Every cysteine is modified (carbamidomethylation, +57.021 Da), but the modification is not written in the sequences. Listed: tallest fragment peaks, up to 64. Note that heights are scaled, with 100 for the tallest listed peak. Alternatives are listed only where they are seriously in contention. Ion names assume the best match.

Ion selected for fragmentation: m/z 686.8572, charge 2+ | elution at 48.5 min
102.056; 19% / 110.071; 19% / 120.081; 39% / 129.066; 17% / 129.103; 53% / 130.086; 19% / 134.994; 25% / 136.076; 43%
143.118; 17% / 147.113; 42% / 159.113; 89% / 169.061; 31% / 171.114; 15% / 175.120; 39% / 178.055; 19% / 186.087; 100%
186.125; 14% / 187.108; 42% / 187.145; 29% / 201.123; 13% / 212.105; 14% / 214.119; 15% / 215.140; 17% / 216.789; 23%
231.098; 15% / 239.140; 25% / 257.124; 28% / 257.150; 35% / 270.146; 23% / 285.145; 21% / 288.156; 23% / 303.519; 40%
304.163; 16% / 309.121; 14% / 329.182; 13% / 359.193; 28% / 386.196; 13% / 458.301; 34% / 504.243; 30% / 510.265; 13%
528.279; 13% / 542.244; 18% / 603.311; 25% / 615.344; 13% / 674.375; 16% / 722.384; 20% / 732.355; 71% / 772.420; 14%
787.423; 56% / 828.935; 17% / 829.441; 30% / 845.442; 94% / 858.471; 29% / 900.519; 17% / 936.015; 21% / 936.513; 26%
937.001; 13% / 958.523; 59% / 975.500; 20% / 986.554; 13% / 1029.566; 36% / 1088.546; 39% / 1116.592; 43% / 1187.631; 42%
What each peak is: y1 = 175.120, y2 = 304.163, y4 = 504.243, y5 = 603.311, y6 = 732.355, y7 = 845.442, y8 = 958.523, y9 = 1029.566, y10 = 1116.592, y11 = 1187.631, b2 = 186.087, b3 = 257.124, b6 = 528.279, b2-NH3 = 169.061, b6-H2O = 510.265, imm E = 102.056
Best match: GQASALIEVAEER (99%)
Mods: none
Molecular formula: C57H97N17O22
Calculated monoisotopic mass: 1371.6994 Da
Error: +0.3 ppm
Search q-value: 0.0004
From protein: IMP dehydrogenase (KB449_17555, A0ABT6TIX2)
Location: 328-340

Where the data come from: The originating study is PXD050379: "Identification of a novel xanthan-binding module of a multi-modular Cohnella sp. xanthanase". Source species: Cohnella sp. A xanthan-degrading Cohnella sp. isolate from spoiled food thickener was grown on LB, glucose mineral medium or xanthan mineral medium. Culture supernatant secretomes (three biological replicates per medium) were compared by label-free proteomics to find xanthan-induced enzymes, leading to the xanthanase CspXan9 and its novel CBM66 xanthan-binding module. Sample details: strain: 56 VKM B-36720; genome: JAZDQE000000000; material: culture supernatant (secretome); extract: in-gel tryptic digest. Digestion of the proteins employed trypsin. The spectra come from Q Exactive HF, and fragmentation was by HCD.